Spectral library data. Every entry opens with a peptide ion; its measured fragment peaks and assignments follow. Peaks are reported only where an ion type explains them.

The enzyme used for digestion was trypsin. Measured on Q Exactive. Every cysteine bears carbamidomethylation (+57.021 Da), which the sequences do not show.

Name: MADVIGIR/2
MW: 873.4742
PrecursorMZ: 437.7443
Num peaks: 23
72.082 16 imm V
86.097 100 imm L/I
88.040 4 imm D
104.053 65 imm M
143.118 4 int. IG-CO
158.093 7 y1-NH3
171.113 4 int. IG
175.090 37 a2
175.119 25 y1
187.108 7 int. DV-CO
203.085 13 b2
215.103 2 int. DV
286.139 5 int. ADV
288.204 4 y2
318.112 24 b3
328.199 9 y3-NH3
345.224 21 y3
385.210 3 int. DVIG
441.281 5 y4-NH3
458.309 39 y4
557.377 43 y5
672.404 60 y6
743.442 44 y7
Assignment confidence: secure